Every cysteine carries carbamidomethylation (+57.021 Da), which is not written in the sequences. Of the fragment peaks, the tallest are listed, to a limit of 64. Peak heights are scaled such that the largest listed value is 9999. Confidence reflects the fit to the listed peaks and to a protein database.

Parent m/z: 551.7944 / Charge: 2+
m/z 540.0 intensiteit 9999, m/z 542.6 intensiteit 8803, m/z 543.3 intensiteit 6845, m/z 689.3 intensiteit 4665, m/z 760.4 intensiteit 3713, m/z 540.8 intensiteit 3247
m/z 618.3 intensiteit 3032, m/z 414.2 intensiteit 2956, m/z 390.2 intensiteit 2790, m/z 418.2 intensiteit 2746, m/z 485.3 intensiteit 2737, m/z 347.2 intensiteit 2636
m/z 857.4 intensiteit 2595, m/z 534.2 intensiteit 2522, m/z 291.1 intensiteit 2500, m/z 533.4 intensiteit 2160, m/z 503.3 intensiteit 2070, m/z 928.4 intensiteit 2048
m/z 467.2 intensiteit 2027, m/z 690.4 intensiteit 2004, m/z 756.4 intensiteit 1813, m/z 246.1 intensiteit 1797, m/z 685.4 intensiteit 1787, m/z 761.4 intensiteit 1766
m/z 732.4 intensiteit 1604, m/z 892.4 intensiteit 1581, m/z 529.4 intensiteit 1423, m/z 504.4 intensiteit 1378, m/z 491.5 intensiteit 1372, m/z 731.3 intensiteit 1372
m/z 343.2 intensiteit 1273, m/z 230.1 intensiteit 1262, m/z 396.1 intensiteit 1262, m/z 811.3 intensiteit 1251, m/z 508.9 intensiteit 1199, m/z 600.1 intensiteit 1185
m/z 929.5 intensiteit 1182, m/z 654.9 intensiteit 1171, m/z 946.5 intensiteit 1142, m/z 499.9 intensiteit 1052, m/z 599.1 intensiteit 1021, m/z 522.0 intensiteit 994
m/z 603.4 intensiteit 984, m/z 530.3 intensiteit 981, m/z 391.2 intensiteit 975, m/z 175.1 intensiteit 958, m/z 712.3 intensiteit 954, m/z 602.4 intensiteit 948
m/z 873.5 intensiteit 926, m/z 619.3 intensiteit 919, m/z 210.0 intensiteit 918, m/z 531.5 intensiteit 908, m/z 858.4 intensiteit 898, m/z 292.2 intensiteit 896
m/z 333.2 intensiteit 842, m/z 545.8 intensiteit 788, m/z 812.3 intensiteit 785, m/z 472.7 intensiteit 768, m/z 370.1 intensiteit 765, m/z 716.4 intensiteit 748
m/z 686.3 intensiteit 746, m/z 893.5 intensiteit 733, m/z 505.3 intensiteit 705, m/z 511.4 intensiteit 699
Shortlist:
1) SAALAAAEATAR (0.99)
Modifications: none
Matched intensity: 47%
Backbone bonds with an ion: 9 of 11
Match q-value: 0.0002
Protein's organism: Chlamydomonas reinhardtii
Residues whose order the peaks leave open: S1-A2, A7-E8
Identified fragments:
y(1) 175.1
b(3) 230.1
y(2) 246.1
b(4) 343.2
y(3) 347.2
b(5)-H2O 396.1
b(5) 414.2
y(4) 418.2
b(6)-H2O 467.2
y(10)++ 472.7
b(6) 485.3
p-H2O++ 542.6
y(6) 618.3
y(6) isotope 619.3
b(8) 685.4
b(8) isotope 686.3
y(7) 689.3
y(7) isotope 690.4
b(9) 756.4
y(8) 760.4
y(8) isotope 761.4
b(10) 857.4
b(10) isotope 858.4
y(9) 873.5
b(11) 928.4
b(11) isotope 929.5

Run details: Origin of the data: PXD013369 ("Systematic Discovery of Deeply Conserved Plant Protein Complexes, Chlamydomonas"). Source species: Chlamydomonas reinhardtii. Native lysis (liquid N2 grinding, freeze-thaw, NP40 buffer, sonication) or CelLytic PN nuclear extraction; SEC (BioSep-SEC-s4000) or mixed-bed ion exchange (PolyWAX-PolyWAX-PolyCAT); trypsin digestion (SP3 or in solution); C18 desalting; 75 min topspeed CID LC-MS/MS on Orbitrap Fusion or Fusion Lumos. Experimental condition: run type: fraction series; strain: UTEX 2337 (cell wall-less); material: whole cells; extract: nuclear extract (CelLytic PN kit); method: size exclusion fractionation (BioSep-SEC-s4000), Orbitrap Fusion; fraction: 14. Protease used: trypsin. MS2 resolution: low (0.5 m/z tolerance).